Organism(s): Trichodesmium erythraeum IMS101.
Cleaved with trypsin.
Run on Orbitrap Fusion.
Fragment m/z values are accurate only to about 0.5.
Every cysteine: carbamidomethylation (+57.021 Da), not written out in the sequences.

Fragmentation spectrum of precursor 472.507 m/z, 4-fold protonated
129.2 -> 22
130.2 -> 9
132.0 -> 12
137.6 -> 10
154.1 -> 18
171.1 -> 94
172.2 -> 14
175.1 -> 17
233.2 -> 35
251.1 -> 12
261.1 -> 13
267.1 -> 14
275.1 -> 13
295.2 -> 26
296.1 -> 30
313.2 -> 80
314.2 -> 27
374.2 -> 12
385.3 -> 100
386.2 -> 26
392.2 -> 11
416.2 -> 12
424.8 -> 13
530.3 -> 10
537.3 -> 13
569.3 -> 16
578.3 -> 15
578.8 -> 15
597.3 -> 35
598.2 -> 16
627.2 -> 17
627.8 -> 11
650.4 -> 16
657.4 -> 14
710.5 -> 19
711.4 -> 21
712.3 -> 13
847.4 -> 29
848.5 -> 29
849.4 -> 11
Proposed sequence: FINCVGVLHHLPDPIR
Reliability: high, 99%
Runners-up: none in contention
Monoisotopic mass: 1885.9985 Da
Explained intensity: 33%
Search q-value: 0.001
Protein match: Methyltransferase type 12 (Tery_2206, Q112Y9)
Species: Trichodesmium erythraeum
Neutral mass: 1885.999 Da
Residues whose order the peaks leave open: F1-I2, N3-V5, G6-H9, P12-D13, P14-I15
Fragment ions: 175.1: y1; 233.2: a2; 261.1: b2; 385.3: y3; 386.2: y3 iso1; 597.3: y5; 598.2: y5 iso1; 627.2: y11^2; 710.5: y6; 847.4: y7